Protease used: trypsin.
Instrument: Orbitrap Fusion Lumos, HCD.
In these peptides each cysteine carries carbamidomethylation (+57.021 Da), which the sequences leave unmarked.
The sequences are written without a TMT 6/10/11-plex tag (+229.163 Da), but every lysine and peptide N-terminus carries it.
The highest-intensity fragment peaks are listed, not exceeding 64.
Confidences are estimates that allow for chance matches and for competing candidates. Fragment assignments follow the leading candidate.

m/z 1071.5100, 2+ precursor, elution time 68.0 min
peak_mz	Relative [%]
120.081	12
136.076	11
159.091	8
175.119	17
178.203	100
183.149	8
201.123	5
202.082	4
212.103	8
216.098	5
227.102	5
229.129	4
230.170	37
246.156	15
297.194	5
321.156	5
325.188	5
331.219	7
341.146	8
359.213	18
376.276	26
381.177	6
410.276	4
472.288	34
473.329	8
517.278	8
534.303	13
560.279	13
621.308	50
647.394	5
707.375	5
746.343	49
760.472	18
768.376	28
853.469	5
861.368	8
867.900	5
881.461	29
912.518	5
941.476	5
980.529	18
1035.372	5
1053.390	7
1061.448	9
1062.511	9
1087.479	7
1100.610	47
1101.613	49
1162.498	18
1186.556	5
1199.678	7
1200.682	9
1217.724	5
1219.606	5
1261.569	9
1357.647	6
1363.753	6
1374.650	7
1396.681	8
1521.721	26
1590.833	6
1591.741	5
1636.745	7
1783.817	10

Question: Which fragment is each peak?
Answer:
* 175.119 = y1 +R
* 246.156 = y2 +A
* 560.279 = y6
* 746.343 = y8 +GE
* 861.368 = y9 +D
* 1061.448 = y11 +AE
* 1162.498 = y12 +T
* 1261.569 = y13 +V
* 1374.650 = y14 +L
* 1521.721 = y15 +F
* 1636.745 = y16 +D
* 1783.817 = y17 +F
* 359.213 = b1 +E
* 621.308 = b3 +FD
* 768.376 = b4 +F
* 881.461 = b5 +L
* 980.529 = b6 +V
* 1396.681 = b10
* 229.129 = y2-NH3
* 331.219 = a1
* 853.469 = a5
* 1062.511 = prec-H2O(2+)
* 201.123 = internal-VT
* 120.081 = F immonium
* 230.170 = intact tag

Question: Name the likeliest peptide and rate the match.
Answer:
1) EFDFLVTAEDGEGAGEAR | 99%